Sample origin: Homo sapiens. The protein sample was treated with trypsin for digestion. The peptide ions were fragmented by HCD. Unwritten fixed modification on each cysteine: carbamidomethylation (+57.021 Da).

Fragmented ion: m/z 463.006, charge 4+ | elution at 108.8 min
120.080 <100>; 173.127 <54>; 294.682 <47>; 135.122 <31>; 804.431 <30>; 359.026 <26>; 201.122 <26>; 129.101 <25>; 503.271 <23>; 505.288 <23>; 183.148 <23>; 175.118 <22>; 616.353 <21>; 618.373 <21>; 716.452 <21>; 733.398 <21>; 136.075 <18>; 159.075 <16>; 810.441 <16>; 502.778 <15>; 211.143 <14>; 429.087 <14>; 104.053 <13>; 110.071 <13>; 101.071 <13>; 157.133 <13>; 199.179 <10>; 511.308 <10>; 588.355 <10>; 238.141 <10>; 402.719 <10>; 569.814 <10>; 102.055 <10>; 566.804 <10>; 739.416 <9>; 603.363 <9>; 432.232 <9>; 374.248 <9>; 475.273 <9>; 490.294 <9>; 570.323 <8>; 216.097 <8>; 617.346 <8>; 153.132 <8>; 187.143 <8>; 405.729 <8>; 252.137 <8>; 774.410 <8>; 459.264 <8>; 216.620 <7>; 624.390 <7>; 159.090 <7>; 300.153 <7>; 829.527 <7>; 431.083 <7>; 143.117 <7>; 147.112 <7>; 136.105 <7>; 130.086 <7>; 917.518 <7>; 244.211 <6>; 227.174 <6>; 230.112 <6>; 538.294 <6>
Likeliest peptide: FQRAITGASLADIMAKR
Confidence: 99%
Mods: none
Formula: C80H137N25O23S
Theoretical neutral mass: 1848.0040 Da
Labelled peaks: imm Q = 101.071, imm M = 104.053, imm F = 120.080, y1 = 175.118, int(GAS) = 216.097, b3^2 = 216.620, int(TGA) = 230.112, b4^2 = 252.137, int(LAD) = 300.153, y3 = 374.248, y7^2 = 402.719, b3 = 432.232, y8^2 = 459.264, a4 = 475.273, y9^2 = 502.778, b4 = 503.271, y4 = 505.288, y10^2 = 538.294, y11^2 = 566.804, a5 = 588.355, b5 = 616.353, y5 = 618.373, y6 = 733.398, b7 = 774.410, y7 = 804.431, y8 = 917.518